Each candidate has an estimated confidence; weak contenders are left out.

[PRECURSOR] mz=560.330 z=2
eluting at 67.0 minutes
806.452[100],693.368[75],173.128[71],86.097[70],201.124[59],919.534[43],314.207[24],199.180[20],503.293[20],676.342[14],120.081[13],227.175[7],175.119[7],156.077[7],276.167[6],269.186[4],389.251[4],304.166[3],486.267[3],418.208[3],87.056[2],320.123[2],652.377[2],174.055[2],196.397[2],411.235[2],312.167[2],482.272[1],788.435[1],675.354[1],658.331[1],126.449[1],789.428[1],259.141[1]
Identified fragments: 175.119 = y1 +R, 276.167 = y2 +T, 389.251 = y3 +L, 503.293 = y4 +N, 693.368 = y5 +W[Trp->Kynurenin], 806.452 = y6 +I, 919.534 = y7 +I, 201.124 = b2 +SL, 314.207 = b3 +I, 259.141 = y2-NH3, 486.267 = y4-NH3, 675.354 = y5-H2O, 676.342 = y5-NH3, 788.435 = y6-H2O, 789.428 = y6-NH3, 173.128 = a2, 199.180 = internal LI-CO, 227.175 = internal LI, 304.166 = internal IW[Trp->Kynurenin], 418.208 = internal IW[Trp->Kynurenin]N, 86.097 = immonium L/I, 87.056 = immonium N
Possible identities:
1) SLIIW[Trp->Kynurenin]NLTR (highly likely, 90%)
Molecular formula: C51H86N14O14
Monoisotopic mass: 1118.6448 Da
Intensity explained: 93%
Backbone bonds with an ion: 7 of 8
Protein: Guanine nucleotide-binding protein subunit beta-like protein (SMACR_07639, A0A8S9A073)
Species: Sordaria macrospora
Measured neutral mass: 1118.645 Da
Order not fixed by the main ion series: S1-L2

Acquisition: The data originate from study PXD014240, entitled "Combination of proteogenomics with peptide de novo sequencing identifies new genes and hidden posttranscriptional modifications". The sample originates from Sordaria macrospora. The sample: strain: R19027 (wild type); genotype: wild type; genome: PRJNA391581; material: mycelium; time: 7 days; medium: BMM liquid medium; method: trypsin digestion, pH 8. The protease here was trypsin.